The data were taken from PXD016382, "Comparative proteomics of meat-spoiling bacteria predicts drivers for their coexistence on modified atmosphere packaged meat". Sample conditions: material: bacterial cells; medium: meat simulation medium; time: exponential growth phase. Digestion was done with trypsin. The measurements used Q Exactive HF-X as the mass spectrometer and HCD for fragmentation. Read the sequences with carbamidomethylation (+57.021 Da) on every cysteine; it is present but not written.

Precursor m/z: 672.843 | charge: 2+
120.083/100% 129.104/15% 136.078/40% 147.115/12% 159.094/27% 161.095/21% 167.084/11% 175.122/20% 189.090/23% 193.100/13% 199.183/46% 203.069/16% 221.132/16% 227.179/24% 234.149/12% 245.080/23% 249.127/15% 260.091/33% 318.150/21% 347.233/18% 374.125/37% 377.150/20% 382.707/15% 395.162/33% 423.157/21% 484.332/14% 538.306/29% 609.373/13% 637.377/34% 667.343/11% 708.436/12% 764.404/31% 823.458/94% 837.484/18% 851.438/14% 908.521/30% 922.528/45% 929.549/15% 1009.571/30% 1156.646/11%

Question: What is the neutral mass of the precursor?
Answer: 1343.671 Da, obtained as 2 × (m/z − 1.00728).

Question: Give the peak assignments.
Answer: 175.122 (y1+), 538.306 (y4+), 637.377 (y5+), 823.458 (y6+), 922.528 (y7+), 203.069 (b2+), 260.091 (b3+), 423.157 (b4+), 395.162 (a4+), 136.078 (Y immonium), 159.094 (W immonium)

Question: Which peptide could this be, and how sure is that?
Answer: {"SDGYVWVSYIR": "99%"}

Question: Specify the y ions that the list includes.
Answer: y1, y4, y5, y6 and y7.

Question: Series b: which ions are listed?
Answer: b2, b3 and b4.